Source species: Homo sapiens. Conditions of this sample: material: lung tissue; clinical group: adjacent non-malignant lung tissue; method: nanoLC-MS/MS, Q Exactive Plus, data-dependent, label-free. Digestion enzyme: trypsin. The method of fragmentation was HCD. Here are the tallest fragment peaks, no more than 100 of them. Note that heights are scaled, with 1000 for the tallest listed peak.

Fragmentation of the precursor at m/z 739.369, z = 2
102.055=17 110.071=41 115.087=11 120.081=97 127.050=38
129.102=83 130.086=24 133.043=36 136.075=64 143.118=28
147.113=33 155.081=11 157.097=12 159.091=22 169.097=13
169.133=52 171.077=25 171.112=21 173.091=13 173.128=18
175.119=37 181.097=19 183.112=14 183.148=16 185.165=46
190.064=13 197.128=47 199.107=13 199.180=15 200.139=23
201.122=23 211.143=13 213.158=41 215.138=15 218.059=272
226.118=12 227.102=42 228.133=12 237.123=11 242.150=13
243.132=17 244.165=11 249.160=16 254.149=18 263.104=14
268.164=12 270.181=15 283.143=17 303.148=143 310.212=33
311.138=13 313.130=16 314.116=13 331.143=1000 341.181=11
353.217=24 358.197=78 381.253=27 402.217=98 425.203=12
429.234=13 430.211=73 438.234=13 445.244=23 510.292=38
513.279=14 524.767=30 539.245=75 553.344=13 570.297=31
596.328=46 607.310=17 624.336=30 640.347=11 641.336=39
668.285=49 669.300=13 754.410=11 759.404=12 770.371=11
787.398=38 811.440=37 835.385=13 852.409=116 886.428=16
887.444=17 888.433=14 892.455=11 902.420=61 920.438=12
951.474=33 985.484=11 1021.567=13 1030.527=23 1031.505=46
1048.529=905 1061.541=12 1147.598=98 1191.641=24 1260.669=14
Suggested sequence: C[Carbamidomethyl]GLVPVLAENYN[Deamidated]K
Chance of being right: 95%
Alternative assignments: none
Mods: carbamidomethylation on C1 and deamidation on N12
Formula: C65H104N16O21S
Monoisotopic mass: 1476.7283 Da
Cleavages seen: 9 of 12
Source protein: Serotransferrin (TF, P02787)
Assignments:
* 102.055 = imm E
* 129.102 = y(1)-H2O
* 130.086 = y(1)-NH3
* 133.043 = a(1)
* 136.075 = imm Y
* 143.118 = int GL-CO
* 147.113 = y(1)
* 169.133 = int VP-CO
* 171.112 = int GL
* 185.165 = int LV-CO
* 190.064 = a(2)
* 197.128 = int VP
* 213.158 = int LV
* 218.059 = b(2)
* 270.181 = int GLV
* 303.148 = a(3)
* 310.212 = int LVP
* 313.130 = b(3)-H2O
* 331.143 = b(3)
* 402.217 = a(4)
* 425.203 = y(3)
* 430.211 = b(4)
* 510.292 = int PVLAE
* 524.767 = y(9)++
* 539.245 = y(4)
* 624.336 = int PVLAEN
* 668.285 = y(5)
* 835.385 = y(7)-NH3
* 852.409 = y(7)
* 951.474 = y(8)
* 1030.527 = y(9)-H2O
* 1031.505 = y(9)-NH3
* 1048.529 = y(9)
* 1147.598 = y(10)